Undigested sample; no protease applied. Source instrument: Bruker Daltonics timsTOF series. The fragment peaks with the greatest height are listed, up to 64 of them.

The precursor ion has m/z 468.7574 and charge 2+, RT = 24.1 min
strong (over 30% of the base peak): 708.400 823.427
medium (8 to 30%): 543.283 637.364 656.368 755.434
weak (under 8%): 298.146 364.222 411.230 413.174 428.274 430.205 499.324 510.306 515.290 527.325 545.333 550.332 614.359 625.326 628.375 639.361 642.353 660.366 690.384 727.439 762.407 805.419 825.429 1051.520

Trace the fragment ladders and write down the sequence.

Precursor neutral mass is 935.500 Da (m/z 468.7574, charge state 2+).

Beginning at water plus a proton (19.018), read the y ions from the C-terminus:
y(n) 550.332: +531.314 = residues left unassigned
y(n) 637.364: +87.032 = S
y(n) 708.400: +71.036 = A
y(n) 823.427: +115.027 = D
Spacing between the final y ion and MH+: 113.08 = L/I

b series, read from the N-terminus, beginning at a proton (1.007):
b(n) 543.283: +542.276 = residues left unassigned
b(n) 656.368: +113.085 = L/I
b(n) 755.434: +99.066 = V
From the last b ion to the whole peptide (MH+, less water): 163.06 = Y

Across the two ladders, b 543.283 to the complement of y 550.332: 156.10 = R

Matched peptide: IDASRLVY. Calculated mass: 935.508 Da. The steps do not tell L from I, so the letters chosen there are not shown by the ladders.

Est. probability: 99%
Annotation: 550.332: y4, 637.364: y5, 708.400: y6, 823.427: y7, 543.283: b5, 656.368: b6, 755.434: b7, 690.384: y6-H2O, 805.419: y7-H2O, 515.290: a5, 628.375: a6, 727.439: a7, 430.205: internal DASR